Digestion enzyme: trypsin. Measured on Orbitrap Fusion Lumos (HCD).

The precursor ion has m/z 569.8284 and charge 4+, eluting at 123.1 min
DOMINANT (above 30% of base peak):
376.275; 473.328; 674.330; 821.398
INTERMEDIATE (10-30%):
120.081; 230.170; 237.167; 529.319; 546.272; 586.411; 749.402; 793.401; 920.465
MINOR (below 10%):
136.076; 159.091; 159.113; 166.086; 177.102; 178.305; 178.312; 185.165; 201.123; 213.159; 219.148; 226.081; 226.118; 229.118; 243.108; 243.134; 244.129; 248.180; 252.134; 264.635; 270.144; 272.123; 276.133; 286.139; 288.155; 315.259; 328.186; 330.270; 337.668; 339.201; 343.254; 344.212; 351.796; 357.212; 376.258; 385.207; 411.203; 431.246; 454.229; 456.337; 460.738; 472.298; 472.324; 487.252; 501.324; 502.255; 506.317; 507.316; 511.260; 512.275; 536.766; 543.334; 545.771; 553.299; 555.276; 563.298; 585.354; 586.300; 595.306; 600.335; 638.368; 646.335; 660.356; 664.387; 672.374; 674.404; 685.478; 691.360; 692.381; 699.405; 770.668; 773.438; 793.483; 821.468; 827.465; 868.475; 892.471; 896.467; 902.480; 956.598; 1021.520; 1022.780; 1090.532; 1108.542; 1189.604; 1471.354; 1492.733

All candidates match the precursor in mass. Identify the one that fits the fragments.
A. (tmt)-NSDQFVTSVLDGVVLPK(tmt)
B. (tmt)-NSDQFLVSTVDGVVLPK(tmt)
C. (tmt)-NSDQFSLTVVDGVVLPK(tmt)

Choose A, (tmt)-NSDQFVTSVLDGVVLPK(tmt).

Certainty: 0.99
Fragment annotation: 120.081 -> imm. F, 185.165 -> int. VL-CO, 201.123 -> int. VT, 213.159 -> int. VL, 229.118 -> int. LD, 230.170 -> intact tag, 237.167 -> y2^2, 270.144 -> int. VTS-H2O, 272.123 -> int. DGV, 276.133 -> int. QF, 286.139 -> int. LDG, 288.155 -> int. VTS, 328.186 -> int. VLD, 344.212 -> b1, 376.275 -> y1, 385.207 -> int. VLDG, 431.246 -> b2, 473.328 -> y2, 546.272 -> b3, 586.411 -> y3, 646.335 -> a4, 674.330 -> b4, 685.478 -> y4, 793.401 -> a5, 821.398 -> b5, 892.471 -> a6, 920.465 -> b6, 956.598 -> y7, 1021.520 -> b7, 1090.532 -> b8-H2O, 1108.542 -> b8, 1189.604 -> b9-H2O, 1492.733 -> b12